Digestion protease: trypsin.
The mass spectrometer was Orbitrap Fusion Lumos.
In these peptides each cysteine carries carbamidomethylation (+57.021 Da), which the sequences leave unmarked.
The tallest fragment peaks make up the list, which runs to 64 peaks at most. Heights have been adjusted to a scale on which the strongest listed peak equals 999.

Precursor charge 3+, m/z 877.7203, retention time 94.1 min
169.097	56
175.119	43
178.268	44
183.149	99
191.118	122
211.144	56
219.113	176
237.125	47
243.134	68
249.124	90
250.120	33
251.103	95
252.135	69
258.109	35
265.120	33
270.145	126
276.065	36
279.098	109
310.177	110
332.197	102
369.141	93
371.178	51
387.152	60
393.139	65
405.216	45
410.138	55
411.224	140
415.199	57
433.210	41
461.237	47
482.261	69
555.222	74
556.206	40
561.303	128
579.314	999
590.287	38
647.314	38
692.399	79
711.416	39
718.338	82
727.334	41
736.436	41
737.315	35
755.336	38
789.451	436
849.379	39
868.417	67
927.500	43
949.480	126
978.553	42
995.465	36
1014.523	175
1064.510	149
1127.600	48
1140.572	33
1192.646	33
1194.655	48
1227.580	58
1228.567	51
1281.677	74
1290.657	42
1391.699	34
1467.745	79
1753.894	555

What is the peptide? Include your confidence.
AFIEEQMYDYNYDCPLPATYK (prob. 0.99)

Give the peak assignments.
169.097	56 internal PA
175.119	43 ?
178.268	44 ?
183.149	99 internal PL-CO
191.118	122 a2
211.144	56 internal PL
219.113	176 b2
237.125	47 internal TY-CO
243.134	68 internal IE
249.124	90 ?
250.120	33 ?
251.103	95 internal YD-CO
252.135	69 internal PAT-H2O
258.109	35 internal EQ
265.120	33 internal TY
270.145	126 internal PAT
276.065	36 internal DC
279.098	109 internal YD
310.177	110 y2
332.197	102 b3
369.141	93 internal EEQ-H2O
371.178	51 ?
387.152	60 internal EEQ
393.139	65 internal DYN
405.216	45 ?
410.138	55 internal MYD
411.224	140 y3
415.199	57 ?
433.210	41 internal PATY
461.237	47 b4
482.261	69 y4
555.222	74 ?
556.206	40 internal YDYN
561.303	128 y5-H2O
579.314	999 y5
590.287	38 b5
647.314	38 ?
692.399	79 y6
711.416	39 ?
718.338	82 b6
727.334	41 ?
736.436	41 ?
737.315	35 ?
755.336	38 ?
789.451	436 y7
849.379	39 b7
868.417	67 ?
927.500	43 ?
949.480	126 y8
978.553	42 ?
995.465	36 ?
1014.523	175 ?
1064.510	149 y9
1127.600	48 ?
1140.572	33 ?
1192.646	33 ?
1194.655	48 ?
1227.580	58 y10
1228.567	51 ?
1281.677	74 ?
1290.657	42 ?
1391.699	34 ?
1467.745	79 ?
1753.894	555 ?

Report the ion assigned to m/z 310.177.
At m/z 310.177 the ion is y2, which denotes the last 2 residues (YK), charge 1+.